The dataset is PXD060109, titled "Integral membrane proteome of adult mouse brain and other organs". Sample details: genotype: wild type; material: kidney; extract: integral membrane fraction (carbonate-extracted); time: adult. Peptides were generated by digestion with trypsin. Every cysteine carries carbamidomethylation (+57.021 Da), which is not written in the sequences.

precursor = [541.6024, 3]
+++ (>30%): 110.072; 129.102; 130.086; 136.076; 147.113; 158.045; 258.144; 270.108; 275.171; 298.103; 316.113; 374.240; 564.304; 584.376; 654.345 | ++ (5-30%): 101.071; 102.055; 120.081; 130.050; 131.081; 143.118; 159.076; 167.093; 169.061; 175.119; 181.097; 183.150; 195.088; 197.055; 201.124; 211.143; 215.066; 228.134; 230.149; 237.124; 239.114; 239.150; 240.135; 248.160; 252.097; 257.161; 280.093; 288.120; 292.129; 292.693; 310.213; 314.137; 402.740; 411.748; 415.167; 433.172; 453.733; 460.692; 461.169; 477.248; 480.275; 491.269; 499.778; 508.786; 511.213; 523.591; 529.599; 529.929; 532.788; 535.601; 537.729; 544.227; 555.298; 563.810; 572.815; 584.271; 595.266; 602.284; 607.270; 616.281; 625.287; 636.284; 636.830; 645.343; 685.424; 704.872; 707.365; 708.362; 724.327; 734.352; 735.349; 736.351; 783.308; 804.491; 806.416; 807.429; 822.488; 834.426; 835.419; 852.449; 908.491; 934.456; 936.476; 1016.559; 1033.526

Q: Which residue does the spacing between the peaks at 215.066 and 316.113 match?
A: Difference 101.047, in line with threonine (T) (residue mass 101.048).

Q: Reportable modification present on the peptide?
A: Yes. Modification list: formylation on the N-terminus.

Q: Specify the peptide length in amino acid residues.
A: A total of 14 residues.

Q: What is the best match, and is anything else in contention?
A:
#1 [Formyl]-EGTYQGHHTPIVQK, very likely, 90%

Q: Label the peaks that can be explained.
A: immonium Q (101.071), immonium E (102.055), immonium H (110.072), y1-H2O (129.102), a1 (130.050), y1-NH3 (130.086), int. GT-CO (131.081), immonium Y (136.076), y1 (147.113), b1 (158.045), int. GT (159.076), int. GH-CO (167.093), int. PI-CO (183.150), int. GH (195.088), b2-H2O (197.055), int. PI (211.143), b2 (215.066), int. VQ (228.134), int. HT (239.114), y2-H2O (257.161), y2-NH3 (258.144), y2 (275.171), a3 (288.120), int. YQ (292.129), y5(2+) (292.693), b3-H2O (298.103), int. PIV (310.213), b3 (316.113), y3 (374.240), y7-H2O(2+) (402.740), y7(2+) (411.748), b4-H2O (461.169), y8(2+) (480.275), y9-H2O(2+) (499.778), y9(2+) (508.786), b9-H2O(2+) (511.213), parent-H2O(3+) (535.601), y10-H2O(2+) (563.810), y10-NH3(2+) (564.304), y10(2+) (572.815), y5 (584.376), b11-H2O(2+) (616.281), b11(2+) (625.287), y11-H2O(2+) (645.343), y11(2+) (654.345), y6 (685.424), y12(2+) (704.872), b7-H2O (783.308), y7 (822.488), y9 (1016.559)